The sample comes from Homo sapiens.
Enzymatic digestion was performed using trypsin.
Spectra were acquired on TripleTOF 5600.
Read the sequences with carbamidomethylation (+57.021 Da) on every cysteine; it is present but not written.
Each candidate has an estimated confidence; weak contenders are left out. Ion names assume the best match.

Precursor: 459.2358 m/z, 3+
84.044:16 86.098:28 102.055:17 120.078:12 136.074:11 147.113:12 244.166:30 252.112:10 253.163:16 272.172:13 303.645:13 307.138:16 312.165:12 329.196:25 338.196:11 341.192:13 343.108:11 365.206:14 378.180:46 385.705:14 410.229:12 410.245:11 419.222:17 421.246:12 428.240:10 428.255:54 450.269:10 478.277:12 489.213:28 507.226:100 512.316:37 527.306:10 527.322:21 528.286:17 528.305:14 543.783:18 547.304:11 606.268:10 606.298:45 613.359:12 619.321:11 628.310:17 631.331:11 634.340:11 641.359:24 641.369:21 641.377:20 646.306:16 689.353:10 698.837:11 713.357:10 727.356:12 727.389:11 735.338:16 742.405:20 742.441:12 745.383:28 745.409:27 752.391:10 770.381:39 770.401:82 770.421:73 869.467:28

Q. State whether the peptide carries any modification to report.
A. No, none.

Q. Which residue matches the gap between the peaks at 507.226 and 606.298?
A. The gap equals 99.072 and corresponds to valine (V), which has a residue mass of 99.068.

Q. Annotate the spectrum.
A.
y1+: 147.113
y2+: 307.138
y3+: 378.180
y4+: 507.226
y5+: 606.298
y5++: 303.645
y6+: 735.338
b4+: 512.316
b5+: 641.359
b6+: 770.401
b6++: 385.705
b7+: 869.467
y4-H2O+: 489.213
b2-NH3+: 253.163
b6-H2O+: 752.391
a6+: 742.405
E-H2O immonium: 84.044
L/I immonium: 86.098
E immonium: 102.055

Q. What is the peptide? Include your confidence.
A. LRLEEEVEACK (good, 90%)